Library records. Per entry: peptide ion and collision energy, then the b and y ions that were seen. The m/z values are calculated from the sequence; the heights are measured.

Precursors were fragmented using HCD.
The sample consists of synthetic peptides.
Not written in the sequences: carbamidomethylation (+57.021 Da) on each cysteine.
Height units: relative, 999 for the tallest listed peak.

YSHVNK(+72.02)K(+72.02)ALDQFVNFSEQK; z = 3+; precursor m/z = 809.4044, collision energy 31
    147.113 388 y1
    246.127 48 y4^2
    275.171 148 y2
    388.162 336 b3
    404.214 55 y3
    487.230 74 b4
    491.246 263 y4
    499.751 21 y8^2
    501.256 300 b7^2
    536.775 185 b8^2
    563.780 36 y9^2
    593.317 218 b9^2
    601.273 103 b5
    621.293 53 y10^2
    638.314 223 y5
    650.830 145 b10^2
    713.354 8 y12^2
    714.859 125 b11^2
    752.357 674 y6
    801.389 294 b6
    851.426 999 y7
    968.484 9 b15^2
    998.494 293 y8
    1001.505 245 b7
    1072.542 325 b8
    1088.555 136 y17^2
    1126.553 123 y9
    1185.626 107 b9
    1241.580 165 y10
    1300.653 132 b10
    1354.664 20 y11
    1425.701 119 y12
    1428.712 45 b11

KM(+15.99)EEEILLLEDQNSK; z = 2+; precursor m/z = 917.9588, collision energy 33
    147.113 432 y1
    234.145 597 y2
    276.138 229 b2
    348.188 586 y3
    476.246 355 y4
    591.273 695 y5
    720.316 688 y6
    776.349 304 b6
    833.400 945 y7
    889.434 542 b7
    946.484 999 y8
    1002.518 322 b8
    1059.568 726 y9
    1172.652 427 y10
    1301.695 314 y11
    1559.780 289 y13

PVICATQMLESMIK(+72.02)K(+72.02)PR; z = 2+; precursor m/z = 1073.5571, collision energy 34
    175.119 96 y1
    197.128 999 b2
    272.172 427 y2
    310.213 274 b3
    472.288 245 y3
    672.404 282 y4
    785.488 170 y5
    916.528 146 y6
    1003.560 472 y7
    1132.603 562 y8
    1245.687 594 y9
    1376.728 536 y10
    1504.786 315 y11
    1605.834 458 y12
    1676.871 263 y13

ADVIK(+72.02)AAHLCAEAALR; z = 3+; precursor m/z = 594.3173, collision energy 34
    175.119 561 y1
    187.071 650 b2
    286.140 999 b3
    288.203 101 y2
    359.240 145 y3
    399.224 65 b4
    430.277 500 y4
    559.320 297 y5
    599.340 67 b5
    611.816 24 b11^2
    630.357 591 y6
    670.377 33 b6
    711.856 75 b13^2
    741.414 14 b7
    878.473 16 b8
    1222.625 34 b11

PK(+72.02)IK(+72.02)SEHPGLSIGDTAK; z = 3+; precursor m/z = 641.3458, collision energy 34
    147.113 561 y1
    218.150 244 y2
    298.176 646 b2
    319.198 372 y3
    411.260 307 b3
    479.764 515 y10^2
    482.759 289 b7^2
    491.246 252 y5
    548.293 65 y11^2
    559.796 134 b9^2
    604.330 111 y6
    611.376 197 b4
    616.338 154 b10^2
    656.331 103 y13^2
    659.854 68 b11^2
    691.362 364 y7
    756.389 277 y14^2
    802.420 323 b14^2
    804.446 151 y8
    812.931 384 y15^2
    827.451 212 b6
    861.468 373 y9
    888.462 63 b16^2
    912.989 132 y16^2
    958.520 999 y10
    964.510 308 b7
    1095.579 72 y11
    1311.654 69 y13

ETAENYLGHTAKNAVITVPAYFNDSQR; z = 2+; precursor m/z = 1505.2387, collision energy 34
    175.119 74 y1
    303.178 26 y2
    390.210 263 y3
    505.237 18 y4
    619.279 21 y5
    766.348 42 y6
    929.411 45 y7
    1097.501 999 y9
    1196.569 98 y10
    1297.617 194 y11

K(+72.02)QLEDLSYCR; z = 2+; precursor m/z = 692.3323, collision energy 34
    175.119 999 y1
    329.182 679 b2
    349.668 70 y5^2
    400.213 49 b6^2
    442.266 125 b3
    443.729 120 b7^2
    886.452 245 b7
    1049.515 91 b8

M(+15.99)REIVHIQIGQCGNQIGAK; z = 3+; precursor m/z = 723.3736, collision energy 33
    147.113 406 y1
    218.150 204 y2
    275.171 999 y3
    388.255 385 y4
    630.357 142 y6
    687.378 552 y7
    769.882 66 b13^2
    782.398 111 b6
    1032.489 155 y10